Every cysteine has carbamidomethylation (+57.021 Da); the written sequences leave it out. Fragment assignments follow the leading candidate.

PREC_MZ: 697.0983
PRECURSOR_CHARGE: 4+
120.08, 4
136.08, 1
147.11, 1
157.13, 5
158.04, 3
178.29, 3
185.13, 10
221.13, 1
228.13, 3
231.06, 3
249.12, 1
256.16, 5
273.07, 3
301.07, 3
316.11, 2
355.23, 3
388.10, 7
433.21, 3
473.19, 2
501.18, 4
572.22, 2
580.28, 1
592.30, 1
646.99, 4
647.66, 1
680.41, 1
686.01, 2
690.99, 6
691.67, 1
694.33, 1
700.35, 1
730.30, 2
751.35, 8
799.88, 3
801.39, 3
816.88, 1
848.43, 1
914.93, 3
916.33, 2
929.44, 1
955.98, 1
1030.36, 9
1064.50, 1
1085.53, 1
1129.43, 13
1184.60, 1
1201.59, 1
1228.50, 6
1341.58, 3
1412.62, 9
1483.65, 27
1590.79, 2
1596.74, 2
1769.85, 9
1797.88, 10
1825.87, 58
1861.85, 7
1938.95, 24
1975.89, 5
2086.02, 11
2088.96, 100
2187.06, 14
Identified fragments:
- 147.11: y(1)+
- 1825.87: y(17)+
- 1938.95: y(18)+
- 646.99: y(18)+++
- 2086.02: y(19)+
- 2187.06: y(20)+
- 185.13: b(2)+
- 256.16: b(3)+
- 700.35: b(7)+
- 1085.53: y(20)-NH3++
- 157.13: a(2)+
- 316.11: int. AED
- 120.08: Imm-F
Shortlist: {"LAAEDVTFIGPDTHAIQAMGDKIES(fo)K": "10%", "LAAEDVT(fo)FIGPDTHAIQAMGDKIESK": "10%", "LAAEDVTFIGPDT(fo)HAIQAMGDKIESK": "10%"}
The peaks do not settle the modification site.
Precursor neutral mass: 2784.364 Da

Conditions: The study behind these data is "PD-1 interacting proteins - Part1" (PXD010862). Source species: Mus musculus. Experimental condition: material: CD4+ effector T cells; extract: Strep-Tactin affinity purification of PD-1 complexes. Digestion protease: trypsin. Tandem mass spectra were obtained on Orbitrap Fusion Lumos. Processing: isotope clusters collapsed and converted to charge 1; other peaks left as measured.